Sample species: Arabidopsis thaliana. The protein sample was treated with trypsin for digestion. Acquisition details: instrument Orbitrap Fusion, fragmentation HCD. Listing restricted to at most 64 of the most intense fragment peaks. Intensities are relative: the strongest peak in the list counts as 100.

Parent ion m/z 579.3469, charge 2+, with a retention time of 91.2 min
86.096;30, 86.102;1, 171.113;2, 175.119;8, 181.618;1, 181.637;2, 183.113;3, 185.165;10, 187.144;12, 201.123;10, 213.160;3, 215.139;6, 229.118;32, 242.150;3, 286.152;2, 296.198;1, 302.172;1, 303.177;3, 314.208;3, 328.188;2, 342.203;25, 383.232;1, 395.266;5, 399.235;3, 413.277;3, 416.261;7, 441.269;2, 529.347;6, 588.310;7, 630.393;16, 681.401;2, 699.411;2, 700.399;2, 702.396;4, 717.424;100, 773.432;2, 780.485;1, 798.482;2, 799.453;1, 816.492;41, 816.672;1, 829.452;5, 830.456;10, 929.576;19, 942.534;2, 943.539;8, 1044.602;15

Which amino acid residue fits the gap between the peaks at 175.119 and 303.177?
Between the peaks lies a gap of 128.058, matching glutamine (Q), for which the residue mass is 128.059.

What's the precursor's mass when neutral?
Neutral mass: 1156.679 Da; formula: (m/z − 1.00728) × 2.

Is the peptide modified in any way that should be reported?
No modification to report.

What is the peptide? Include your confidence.
IDLVSTIIQR
Confidence: 99%

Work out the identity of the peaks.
[(175.119, "y1"), (303.177, "y2"), (416.261, "y3"), (529.347, "y4"), (630.393, "y5"), (717.424, "y6"), (816.492, "y7"), (929.576, "y8"), (1044.602, "y9"), (229.118, "b2"), (342.203, "b3"), (441.269, "b4"), (286.152, "y2-NH3"), (399.235, "y3-NH3"), (699.411, "y6-H2O"), (700.399, "y6-NH3"), (798.482, "y7-H2O"), (201.123, "a2"), (314.208, "a3"), (413.277, "a4"), (185.165, "LV-CO internal"), (187.144, "TI-CO internal"), (213.160, "LV internal"), (215.139, "TI internal"), (242.150, "IQ internal"), (302.172, "STI internal"), (328.188, "DLV internal"), (86.096, "imm. L/I")]

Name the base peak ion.
m/z 717.424 is identified as y6, representing the last 6 residues (STIIQR), charge 1+.